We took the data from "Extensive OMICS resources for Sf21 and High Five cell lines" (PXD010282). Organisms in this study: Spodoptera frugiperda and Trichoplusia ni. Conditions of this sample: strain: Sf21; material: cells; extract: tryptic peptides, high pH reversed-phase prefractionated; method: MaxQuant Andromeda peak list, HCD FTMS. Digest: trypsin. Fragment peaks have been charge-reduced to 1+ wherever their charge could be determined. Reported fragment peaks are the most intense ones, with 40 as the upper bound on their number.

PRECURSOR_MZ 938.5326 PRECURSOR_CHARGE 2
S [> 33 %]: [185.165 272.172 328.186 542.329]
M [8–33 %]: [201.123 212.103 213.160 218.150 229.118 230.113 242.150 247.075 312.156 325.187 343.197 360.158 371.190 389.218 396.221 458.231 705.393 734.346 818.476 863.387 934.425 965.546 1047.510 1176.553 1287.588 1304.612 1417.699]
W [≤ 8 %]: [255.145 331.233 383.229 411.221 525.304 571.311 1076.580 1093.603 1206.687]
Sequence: VLDLTQLQFLYPNIAK
ID confidence: 99%
PTMs: none | Mass error: +0.0 ppm | Share of listed intensity explained: 52% | Bond coverage: 9 of 15 | Observed mass: 1875.051 Da
Fragment matches: y2 218.15 | y3 331.23 | y6 705.39 | y7 818.48 | y8 965.55 | y9 1093.60 | y10 1206.69 | b2 213.16 | b3 328.19 | y2-NH3 201.12 | y5-NH3 525.30 | y9-NH3 1076.58 | a2 185.17 | internal PN 212.10 | internal LD 229.12 | internal TQ 230.11 | internal QL 242.15 | internal PNI 325.19 | internal LTQ 343.20 | internal LQF 389.22 | internal PNIA 396.22